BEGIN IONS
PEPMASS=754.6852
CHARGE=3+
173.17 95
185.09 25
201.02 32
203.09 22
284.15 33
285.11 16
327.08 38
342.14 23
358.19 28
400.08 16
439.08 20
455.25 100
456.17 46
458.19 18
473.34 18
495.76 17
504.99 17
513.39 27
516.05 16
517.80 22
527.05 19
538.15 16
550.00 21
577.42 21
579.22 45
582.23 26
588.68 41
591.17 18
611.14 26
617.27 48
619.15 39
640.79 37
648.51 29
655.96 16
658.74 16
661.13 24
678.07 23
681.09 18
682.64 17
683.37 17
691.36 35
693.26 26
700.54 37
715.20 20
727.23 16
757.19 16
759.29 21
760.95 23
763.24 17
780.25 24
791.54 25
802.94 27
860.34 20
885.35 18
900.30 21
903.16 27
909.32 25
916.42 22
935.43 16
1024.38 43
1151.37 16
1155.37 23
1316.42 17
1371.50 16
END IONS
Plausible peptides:
#1 TVETNLSFNNHNSDAYPPNK | probable
Mods: none
Formula: C97H144N28O35
Calculated mass: 2261.0349 Da
Share of listed intensity explained: 20%
Taxon: Trichodesmium erythraeum
Peak annotations: 455.25 is y4; 173.17 is a2; 201.02 is b2; 358.19 is y3; 802.94 is y14++; 916.42 is y16++; 759.29 is y13++; 1371.50 is b12

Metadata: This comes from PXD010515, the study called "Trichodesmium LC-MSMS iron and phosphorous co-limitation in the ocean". Sample source (organism): Trichodesmium erythraeum IMS101. Experimental condition: strain: IMS101. Protease used: trypsin. Spectrometer: Orbitrap Fusion. Fragments were measured at unit resolution, so match them within 0.5 m/z.